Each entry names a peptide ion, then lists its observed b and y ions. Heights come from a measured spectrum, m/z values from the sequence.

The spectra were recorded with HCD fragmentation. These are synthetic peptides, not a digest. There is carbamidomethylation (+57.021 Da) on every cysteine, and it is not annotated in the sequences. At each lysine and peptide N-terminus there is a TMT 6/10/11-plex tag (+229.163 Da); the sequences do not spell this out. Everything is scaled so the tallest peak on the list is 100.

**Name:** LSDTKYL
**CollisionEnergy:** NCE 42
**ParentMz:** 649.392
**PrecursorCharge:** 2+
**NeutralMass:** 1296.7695
Ion m/z	rel_int [%]	ion
545.313	100	b3
343.254	55	b1
753.471	44	y4
955.530	23	y6
430.286	21	b2
646.361	21	b4
502.313	17	b5 2+
652.423	17	y3
868.498	7	y5
583.845	6	b6 2+
295.165	2	y2
132.102	1	y1

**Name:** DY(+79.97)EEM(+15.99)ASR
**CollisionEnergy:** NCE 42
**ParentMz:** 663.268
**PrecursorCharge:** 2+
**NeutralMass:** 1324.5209
Ion m/z	rel_int [%]	ion
175.119	100	y1
846.312	76	b4
717.269	66	b3
345.197	48	b1
333.188	46	y3
262.151	35	y2
609.266	7	y5
480.223	3	y4
993.347	3	b5

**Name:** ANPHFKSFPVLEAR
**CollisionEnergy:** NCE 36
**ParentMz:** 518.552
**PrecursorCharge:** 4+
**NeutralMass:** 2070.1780
Ion m/z	rel_int [%]	ion
684.404	100	y6
415.250	91	b2
711.919	65	y10 2+
638.385	45	y9 2+
325.185	38	b4 2+
385.234	38	b6 3+
414.245	37	b7 3+
246.156	36	y2
488.283	31	y4
512.303	26	b3
587.351	25	y5
175.119	22	y1
463.268	20	b8 3+
918.504	15	y8
398.719	14	b5 2+
694.398	14	b8 2+
649.362	12	b4
342.706	11	y6 2+
375.199	10	y3
620.864	10	b7 2+
831.472	10	y7
301.207	9	b1
780.448	9	y11 2+
528.641	8	b10 3+
577.348	8	b6 2+
609.350	6	b12 3+
495.619	5	b9 3+
566.336	3	b11 3+
633.029	3	b13 3+
828.975	3	y12 2+
552.986	2	y12 3+
792.459	2	b10 2+
796.430	1	b5

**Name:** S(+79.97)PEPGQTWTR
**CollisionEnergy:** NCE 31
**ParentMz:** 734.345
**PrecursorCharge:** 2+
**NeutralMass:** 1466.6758
Ion m/z	rel_int [%]	ion
845.426	100	y7
1071.522	92	y9
397.169	81	b1
175.119	42	y1
623.264	27	b3
276.167	7	y2
462.246	7	y3
563.294	6	y4
423.217	5	y7 2+
691.352	5	y5
748.374	5	y6
974.469	5	y8
905.397	4	b6
777.338	2	b5

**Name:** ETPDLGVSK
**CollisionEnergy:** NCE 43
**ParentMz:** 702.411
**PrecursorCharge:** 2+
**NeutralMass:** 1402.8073
Ion m/z	rel_int [%]	ion
359.213	100	b1
463.308	40	y2
672.340	37	b4
460.260	36	b2
376.276	28	y1
619.398	20	y4
732.482	19	y5
944.561	13	y7
842.446	12	b6
562.376	8	y3
785.424	6	b5
847.509	4	y6
941.514	3	b7
1045.609	3	y8
1028.546	1	b8

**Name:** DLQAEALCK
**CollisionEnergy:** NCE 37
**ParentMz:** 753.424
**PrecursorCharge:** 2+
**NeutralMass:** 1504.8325
Ion m/z	rel_int [%]	ion
345.197	100	b1
586.340	73	b3
786.419	66	b5
536.306	56	y2
857.457	56	b6
720.428	45	y4
458.281	44	b2
920.507	38	y6
657.377	37	b4
376.276	35	y1
649.390	31	y3
970.541	27	b7
849.470	25	y5
1161.650	17	y8
1048.566	15	y7
1130.571	8	b8

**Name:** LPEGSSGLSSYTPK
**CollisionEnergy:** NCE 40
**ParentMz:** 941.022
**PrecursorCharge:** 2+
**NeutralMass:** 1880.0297
Ion m/z	rel_int [%]	ion
473.328	100	y2
343.254	56	b1
376.276	28	y1
574.376	17	y3
1538.790	14	y13
824.472	10	y5
569.350	9	b3
857.457	9	b7
769.899	8	y13 2+
911.504	8	y6
737.440	7	y4
1408.716	7	b12
1057.573	5	b9
1144.605	5	b10
1312.695	5	y11
626.371	4	b4
713.403	4	b5
970.541	4	b8
800.435	3	b6

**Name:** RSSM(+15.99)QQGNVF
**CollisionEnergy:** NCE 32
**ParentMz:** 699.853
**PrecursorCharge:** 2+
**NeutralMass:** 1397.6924
Ion m/z	rel_int [%]	ion
567.780	100	b8 2+
617.314	39	b9 2+
692.336	19	y6
1134.552	12	b8
265.155	9	y2
510.758	8	b7 2+
482.248	7	b6 2+
166.086	6	y1
386.271	5	b1
835.429	4	b5
963.488	4	b6
1020.509	4	b7
418.218	3	b5 2+
707.371	3	b4
473.303	2	b2
560.335	2	b3
564.278	2	y5
1233.621	1	b9

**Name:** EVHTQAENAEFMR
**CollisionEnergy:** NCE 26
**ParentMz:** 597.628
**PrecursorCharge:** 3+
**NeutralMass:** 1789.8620
Ion m/z	rel_int [%]	ion
967.430	100	y8
412.727	80	b5 2+
595.340	71	b3
512.767	57	b7 2+
896.393	53	y7
767.350	49	y6
448.245	48	b6 2+
298.174	44	b3 2+
348.698	41	b4 2+
653.308	30	y5
175.119	28	y1
1095.489	28	y9
605.307	23	b9 2+
569.788	22	b8 2+
458.281	20	b2
669.828	20	b10 2+
453.228	18	y3
598.772	18	y10 2+
696.388	17	b4
582.270	16	y4
359.213	15	b1
808.882	12	b12 2+
1196.536	10	y10